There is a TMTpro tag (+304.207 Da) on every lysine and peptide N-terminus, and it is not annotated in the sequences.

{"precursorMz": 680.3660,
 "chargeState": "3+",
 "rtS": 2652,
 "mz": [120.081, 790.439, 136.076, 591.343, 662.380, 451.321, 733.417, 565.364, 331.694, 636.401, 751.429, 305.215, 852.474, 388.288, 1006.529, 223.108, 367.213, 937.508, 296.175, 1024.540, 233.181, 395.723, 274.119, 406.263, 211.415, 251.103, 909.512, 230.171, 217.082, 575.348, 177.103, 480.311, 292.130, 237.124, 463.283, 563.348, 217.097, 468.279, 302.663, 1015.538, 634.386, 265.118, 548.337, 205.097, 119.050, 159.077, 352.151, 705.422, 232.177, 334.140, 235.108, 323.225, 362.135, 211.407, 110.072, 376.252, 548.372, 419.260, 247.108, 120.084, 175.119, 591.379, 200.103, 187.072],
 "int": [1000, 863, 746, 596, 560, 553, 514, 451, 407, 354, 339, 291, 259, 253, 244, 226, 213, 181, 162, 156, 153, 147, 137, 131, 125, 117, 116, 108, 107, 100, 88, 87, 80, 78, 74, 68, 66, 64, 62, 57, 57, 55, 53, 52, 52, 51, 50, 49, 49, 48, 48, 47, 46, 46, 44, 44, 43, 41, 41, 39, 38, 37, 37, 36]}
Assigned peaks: {"120.081": "Imm-F", "136.076": "Imm-Y", "159.077": "internal-DA-CO", "177.103": "internal-GF-CO", "187.072": "internal-DA", "200.103": "internal-QA", "205.097": "internal-GF", "217.082": "internal-TD", "217.097": "internal-FS-H2O", "223.108": "internal-SY-CO", "235.108": "internal-FS", "237.124": "internal-YT-CO", "247.108": "internal-YT-H2O", "251.103": "internal-SY", "265.118": "internal-YT", "274.119": "internal-GFS-H2O", "292.130": "internal-GFS", "305.215": "cleaved tag", "334.140": "internal-SYT-H2O", "352.151": "internal-SYT", "367.213": "y4-H2O^2+", "406.263": "b1", "451.321": "y1", "463.283": "b2", "548.337": "y2-NH3", "563.348": "a3", "565.364": "y2", "591.343": "b3", "634.386": "a4", "636.401": "y3", "662.380": "b4", "705.422": "a5", "733.417": "b5", "751.429": "y4", "790.439": "b6", "852.474": "y5", "909.512": "a7", "937.508": "b7", "1006.529": "b8-H2O", "1015.538": "y6", "1024.540": "b8"}
Plausible peptides:
1. TGQAAGFSYTDANK | almost certain, 99%
Chemical formula: C77[13C]14H141N19[15N]4O29
Calculated monoisotopic mass: 2038.0617 Da
Error: +7.1 ppm
Intensity explained: 81%
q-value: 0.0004
From protein: Cytochrome c, somatic (Cycs, P62897)
Neutral mass: 2038.076 Da

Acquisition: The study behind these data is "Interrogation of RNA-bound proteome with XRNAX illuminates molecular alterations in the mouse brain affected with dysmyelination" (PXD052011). Taxon: Mus musculus. The sample: material: whole brain. Digest: trypsin. The mass spectrometer used was Q Exactive HF-X, with HCD as the fragmentation method.